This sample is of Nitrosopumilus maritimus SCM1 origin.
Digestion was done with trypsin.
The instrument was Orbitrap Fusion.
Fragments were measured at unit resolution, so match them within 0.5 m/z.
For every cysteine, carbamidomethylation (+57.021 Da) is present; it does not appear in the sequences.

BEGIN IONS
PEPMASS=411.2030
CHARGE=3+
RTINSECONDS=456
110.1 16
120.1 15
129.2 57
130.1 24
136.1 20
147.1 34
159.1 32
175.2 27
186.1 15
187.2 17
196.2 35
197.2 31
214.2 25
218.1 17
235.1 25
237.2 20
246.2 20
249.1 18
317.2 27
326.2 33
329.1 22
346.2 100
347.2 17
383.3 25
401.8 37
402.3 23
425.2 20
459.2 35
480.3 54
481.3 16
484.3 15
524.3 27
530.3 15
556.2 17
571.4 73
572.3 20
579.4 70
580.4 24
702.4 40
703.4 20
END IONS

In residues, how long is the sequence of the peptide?
11 residues.

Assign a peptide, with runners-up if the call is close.
CGQLAMSTHVK
ID confidence: very strong, 99%
Alternative assignments: none in contention

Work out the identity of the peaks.
y1 +K at 147.1 | y2 +V at 246.2 | y3 +H at 383.3 | y4 +T at 484.3 | y5 +S at 571.4 | y6 +M at 702.4 | y6^3+ at 235.1 | b2 +CG at 218.1 | b3 +Q at 346.2 | b4 +L at 459.2 | b5 +A at 530.3 | b8^2+ +MST at 425.2 | y1-18 at 129.2 | b3-17 at 329.1 | Imm-H at 110.1 | y5 13C at 572.3 | y6 13C at 703.4

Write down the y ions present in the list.
y1, y2, y3, y4, y5 and y6.

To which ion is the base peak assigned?
At m/z 346.2: b3, corresponding to the first 3 residues (CGQ), charge 1+.

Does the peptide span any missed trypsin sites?
None were missed.